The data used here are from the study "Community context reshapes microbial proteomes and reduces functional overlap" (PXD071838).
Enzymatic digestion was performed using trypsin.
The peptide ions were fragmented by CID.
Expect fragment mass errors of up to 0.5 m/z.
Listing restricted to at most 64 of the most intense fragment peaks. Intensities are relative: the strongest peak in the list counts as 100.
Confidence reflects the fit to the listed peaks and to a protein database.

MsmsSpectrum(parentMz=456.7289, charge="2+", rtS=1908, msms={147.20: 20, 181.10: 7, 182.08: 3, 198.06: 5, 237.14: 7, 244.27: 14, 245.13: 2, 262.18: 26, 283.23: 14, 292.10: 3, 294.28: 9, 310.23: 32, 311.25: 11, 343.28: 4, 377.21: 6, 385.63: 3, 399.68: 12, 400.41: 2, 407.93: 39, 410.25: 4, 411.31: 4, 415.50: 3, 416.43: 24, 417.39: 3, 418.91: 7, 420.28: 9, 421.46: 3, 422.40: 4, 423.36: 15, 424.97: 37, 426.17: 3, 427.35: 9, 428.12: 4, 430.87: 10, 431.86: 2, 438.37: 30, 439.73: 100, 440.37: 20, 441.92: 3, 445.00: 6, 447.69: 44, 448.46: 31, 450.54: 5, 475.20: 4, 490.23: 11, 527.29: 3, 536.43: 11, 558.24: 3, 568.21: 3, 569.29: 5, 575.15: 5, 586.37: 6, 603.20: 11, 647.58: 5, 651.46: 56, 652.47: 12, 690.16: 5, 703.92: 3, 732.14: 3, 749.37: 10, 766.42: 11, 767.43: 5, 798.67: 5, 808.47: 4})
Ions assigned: 147.20 is y1 +K, 310.23 is y2 +Y, 423.36 is y3 +L, 536.43 is y4 +I, 651.46 is y5 +D, 399.68 is y6++ +M(ox), 262.18 is b2 +NM(ox), 377.21 is b3 +D, 490.23 is b4 +I, 766.42 is b6 +LY, 244.27 is b2-H2O, 586.37 is b5-NH3, 749.37 is b6-NH3, 447.69 is p-H2O++, 652.47 is y5 13C, 767.43 is b6 13C
Interpretation: NM(ox)DILYK (very strong)
Molecular formula: C40H65N9O13S | Precursor error: +1.1 ppm | Intensity explained: 37% | Bond coverage: 6 of 6 | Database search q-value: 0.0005 | Protein: Methionine synthase (SAMN02745229_03604, A0A1M6DX32) | Residues: 627-633 | Species: Butyrivibrio fibrisolvens | Stretches of unproven order: none